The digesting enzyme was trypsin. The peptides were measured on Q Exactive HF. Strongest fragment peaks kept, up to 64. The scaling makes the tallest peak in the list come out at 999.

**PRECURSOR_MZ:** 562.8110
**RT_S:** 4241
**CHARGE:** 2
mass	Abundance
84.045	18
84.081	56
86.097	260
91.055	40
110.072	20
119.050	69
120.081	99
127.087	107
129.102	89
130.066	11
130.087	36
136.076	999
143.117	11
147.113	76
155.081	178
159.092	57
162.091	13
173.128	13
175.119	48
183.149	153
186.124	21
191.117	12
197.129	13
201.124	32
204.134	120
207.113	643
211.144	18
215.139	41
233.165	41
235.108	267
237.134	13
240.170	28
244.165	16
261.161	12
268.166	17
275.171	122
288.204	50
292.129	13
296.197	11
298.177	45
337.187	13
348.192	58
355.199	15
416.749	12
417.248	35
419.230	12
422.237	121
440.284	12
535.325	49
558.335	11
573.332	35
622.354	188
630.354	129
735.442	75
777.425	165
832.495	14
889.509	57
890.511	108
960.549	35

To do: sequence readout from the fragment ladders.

The neutral mass of the precursor (m/z 562.8110, 2+) is 1123.607 Da.

y series, reading in from the C-terminus, initial value water plus a proton (19.018):
y1 175.119: +156.101 = R
y2 288.204: +113.085 = L/I
y3 417.248: +129.044 = E
y? 573.332: +156.084 = a mass that would fit R, or G + V
y? 630.354: +57.022 = G
y? 777.425: +147.071 = F
y? 890.511: +113.086 = L/I
From the final y ion to the full peptide (MH+): 234.10 = a mass that would fit A + Y, or F + S, or H + P

b ladder (N-terminus first), start = proton (1.007):
b2 235.108: +234.101 = a mass that would fit A + Y, or F + S, or H + P
b3 348.192: +113.084 = L/I

Result: [gap 234.101]LFG[gap 156.084]ELR, incomplete where a mass is shown. Read L as L or I.

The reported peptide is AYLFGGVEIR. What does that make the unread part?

AY weighs 234.100, for the gap of 234.101.
GV weighs 156.090, for the gap of 156.084.
Whole peptide: calculated 1123.603 Da, measured 1123.607.

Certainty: confident
Peak identities:
- immonium E-H2O, 84.045
- immonium L/I, 86.097
- immonium F, 120.081
- immonium Y, 136.076
- y1+, 175.119
- a2+, 207.113
- int. LF-CO, 233.165
- b2+, 235.108
- int. LF, 261.161
- y2+, 288.204
- b3+, 348.192
- y3+, 417.248
- y5+, 573.332
- y6+, 630.354
- y7+, 777.425
- y8+, 890.511